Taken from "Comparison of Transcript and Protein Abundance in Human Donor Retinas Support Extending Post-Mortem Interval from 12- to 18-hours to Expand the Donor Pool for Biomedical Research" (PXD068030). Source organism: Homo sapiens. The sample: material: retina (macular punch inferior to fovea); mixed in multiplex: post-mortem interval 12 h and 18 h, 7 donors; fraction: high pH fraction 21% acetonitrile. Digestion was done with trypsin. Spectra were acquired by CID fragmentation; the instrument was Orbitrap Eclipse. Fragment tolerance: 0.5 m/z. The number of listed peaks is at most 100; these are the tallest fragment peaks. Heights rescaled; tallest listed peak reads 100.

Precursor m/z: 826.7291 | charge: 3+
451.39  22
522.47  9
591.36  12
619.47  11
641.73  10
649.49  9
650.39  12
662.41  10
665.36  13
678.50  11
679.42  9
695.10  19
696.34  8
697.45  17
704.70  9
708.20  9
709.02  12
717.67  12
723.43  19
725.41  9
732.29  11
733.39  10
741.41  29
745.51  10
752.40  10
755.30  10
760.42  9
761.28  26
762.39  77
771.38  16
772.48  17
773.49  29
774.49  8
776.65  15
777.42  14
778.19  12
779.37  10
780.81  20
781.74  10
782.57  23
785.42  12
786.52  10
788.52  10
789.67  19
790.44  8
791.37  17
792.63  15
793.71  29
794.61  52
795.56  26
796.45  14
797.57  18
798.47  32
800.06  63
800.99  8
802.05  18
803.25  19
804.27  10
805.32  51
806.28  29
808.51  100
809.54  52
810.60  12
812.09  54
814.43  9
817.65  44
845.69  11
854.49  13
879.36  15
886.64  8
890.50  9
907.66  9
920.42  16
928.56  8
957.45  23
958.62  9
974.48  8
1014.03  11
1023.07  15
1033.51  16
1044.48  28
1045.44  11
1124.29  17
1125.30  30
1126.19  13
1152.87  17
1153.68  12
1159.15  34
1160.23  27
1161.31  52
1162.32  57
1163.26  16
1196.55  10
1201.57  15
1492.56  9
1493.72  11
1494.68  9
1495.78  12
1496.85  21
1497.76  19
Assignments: 451.39 -> y1, 771.38 -> y3, 957.45 -> y5, 1044.48 -> y6, 641.73 -> y8(2+), 723.43 -> y9(2+), 808.51 -> y11(2+), 907.66 -> y13(2+), 1023.07 -> y15(2+), 665.36 -> b3, 762.39 -> b4, 920.42 -> b6, 1033.51 -> b7, 1196.55 -> b8, 649.49 -> b9(2+), 854.49 -> b13(2+), 958.62 -> y5+i, 1045.44 -> y6+i
Possible peptides:
  [TMTpro]-EAC[Carbamidomethyl]PTGLYTHSGEC[Carbamidomethyl]C[Carbamidomethyl]K[TMTpro] (confident, 99%)
Modified residues: a TMTpro tag on the N-terminus, carbamidomethylation on C3, carbamidomethylation on C14, carbamidomethylation on C15 and a TMTpro tag on K16
Chemical formula: C91[13C]14H166N24[15N]4O34S3
Calculated monoisotopic mass: 2477.1634 Da
Intensity explained: 22%
From protein: Tumor necrosis factor receptor superfamily member 16 (NGFR, P08138)
Measured neutral mass: 2477.165 Da